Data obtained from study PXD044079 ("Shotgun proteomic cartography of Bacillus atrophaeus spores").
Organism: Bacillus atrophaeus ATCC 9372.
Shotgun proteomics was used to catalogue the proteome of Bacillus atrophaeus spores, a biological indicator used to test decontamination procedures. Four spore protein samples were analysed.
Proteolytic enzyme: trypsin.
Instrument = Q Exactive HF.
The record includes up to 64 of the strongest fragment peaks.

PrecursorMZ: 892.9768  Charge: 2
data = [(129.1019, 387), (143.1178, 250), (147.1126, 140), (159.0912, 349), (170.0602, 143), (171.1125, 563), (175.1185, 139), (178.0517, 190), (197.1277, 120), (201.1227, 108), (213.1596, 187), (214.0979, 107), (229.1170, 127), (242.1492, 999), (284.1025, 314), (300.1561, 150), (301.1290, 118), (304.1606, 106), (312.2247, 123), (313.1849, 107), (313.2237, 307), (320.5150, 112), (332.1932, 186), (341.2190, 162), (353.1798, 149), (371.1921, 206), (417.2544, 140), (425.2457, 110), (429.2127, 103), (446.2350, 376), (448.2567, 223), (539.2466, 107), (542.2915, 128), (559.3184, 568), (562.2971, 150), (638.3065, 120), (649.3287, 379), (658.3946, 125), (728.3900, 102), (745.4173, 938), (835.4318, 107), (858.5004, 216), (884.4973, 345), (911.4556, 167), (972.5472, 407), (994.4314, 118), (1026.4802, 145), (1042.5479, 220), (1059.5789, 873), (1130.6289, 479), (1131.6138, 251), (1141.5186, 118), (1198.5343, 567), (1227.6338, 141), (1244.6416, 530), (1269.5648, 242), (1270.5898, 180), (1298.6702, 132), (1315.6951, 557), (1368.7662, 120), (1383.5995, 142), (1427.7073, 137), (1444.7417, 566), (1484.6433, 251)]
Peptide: GLAVEANASNISVLNGQK
Confidence: 99%
Also possible: none found
Modifications: none
Monoisotopic mass: 1783.9428 Da
Mass error: -2.1 ppm
Bond coverage: 14 of 17
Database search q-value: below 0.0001
Protein's organism: Bacillus atrophaeus
Residues whose order the peaks leave open: G1-L2, A6-N7, G16-Q17
Matched peaks:
mz,ion
147.11,y1
332.19,y3
446.24,y4
559.32,y5
658.39,y6
745.42,y7
858.50,y8
972.55,y9
1059.58,y10
1130.63,y11
1315.70,y13
1444.74,y14
171.11,b2
242.15,b3
341.22,b4
129.10,y1-H2O
429.21,y4-NH3
542.29,y5-NH3
728.39,y7-NH3
1042.55,y10-NH3
1227.63,y12-NH3
1298.67,y13-NH3
1427.71,y14-NH3
638.31,b7-NH3
143.12,a2
313.22,a4
201.12,int IS
213.16,int VL
229.12,int VE
300.16,int AVE
371.19,int AVEA
Apparently also in the isolation window: WNTNAGDDYVSNGPFK (2+, m/z 892.90): b2 301.13, y4 448.26, y5 562.30, y6 649.33, y8 911.46, y10 1141.52, y11 1198.53, y12 1269.56